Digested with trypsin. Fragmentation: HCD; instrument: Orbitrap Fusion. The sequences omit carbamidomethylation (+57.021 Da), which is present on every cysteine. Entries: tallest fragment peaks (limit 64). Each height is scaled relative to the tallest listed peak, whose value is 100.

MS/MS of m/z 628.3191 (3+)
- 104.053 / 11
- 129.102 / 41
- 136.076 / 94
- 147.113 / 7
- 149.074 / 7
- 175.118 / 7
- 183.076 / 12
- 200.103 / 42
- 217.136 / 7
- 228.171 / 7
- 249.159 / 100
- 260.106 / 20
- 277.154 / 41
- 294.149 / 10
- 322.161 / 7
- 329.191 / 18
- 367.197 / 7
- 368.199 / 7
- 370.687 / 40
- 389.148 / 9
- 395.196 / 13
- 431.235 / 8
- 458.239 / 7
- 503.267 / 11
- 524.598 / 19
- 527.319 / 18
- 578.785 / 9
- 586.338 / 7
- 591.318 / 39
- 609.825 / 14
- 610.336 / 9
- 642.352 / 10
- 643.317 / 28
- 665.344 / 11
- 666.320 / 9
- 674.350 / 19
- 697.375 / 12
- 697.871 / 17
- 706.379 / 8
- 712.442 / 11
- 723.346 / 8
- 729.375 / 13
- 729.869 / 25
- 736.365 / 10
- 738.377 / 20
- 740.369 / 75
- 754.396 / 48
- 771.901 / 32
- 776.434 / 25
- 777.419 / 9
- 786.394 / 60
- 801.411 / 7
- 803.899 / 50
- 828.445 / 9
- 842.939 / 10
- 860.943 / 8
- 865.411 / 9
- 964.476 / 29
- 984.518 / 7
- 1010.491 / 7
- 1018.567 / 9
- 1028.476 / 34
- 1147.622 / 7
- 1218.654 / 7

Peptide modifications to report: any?
Yes (a diglycine remnant of ubiquitin on K8 and oxidation on M14).

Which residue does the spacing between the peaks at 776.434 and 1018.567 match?
They sit 242.133 apart, and that matches lysine (K) with a diglycine remnant of ubiquitin (residue mass 242.138).

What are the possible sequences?
1. YLMQEAEK[GG]GKPVTM[Oxidation]K	95%

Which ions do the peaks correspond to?
- 147.113: y1
- 294.149: y2
- 395.196: y3
- 591.318: y5
- 776.434: y7
- 1018.567: y8
- 1147.622: y9
- 1218.654: y10
- 609.825: y10++
- 674.350: y11++
- 738.377: y12++
- 803.899: y13++
- 277.154: b2
- 129.102: y1-H2O
- 527.319: y5-CH4SO
- 642.352: y11-CH4SO++
- 665.344: y11-H2O++
- 706.379: y12-CH4SO++
- 729.375: y12-H2O++
- 729.869: y12-NH3++
- 771.901: y13-CH4SO++
- 736.365: b12-NH3++
- 786.394: b13-H2O++
- 249.159: a2
- 260.106: int MQ
- 389.148: int MQE
- 104.053: imm M
- 136.076: imm Y

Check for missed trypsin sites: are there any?
Count: 0.

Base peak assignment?
m/z 249.159 is assigned as a2, that is, the first 2 residues (YL), charge 1+, minus CO.

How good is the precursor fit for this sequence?
Error +1.4 ppm vs. calculated m/z 628.3182.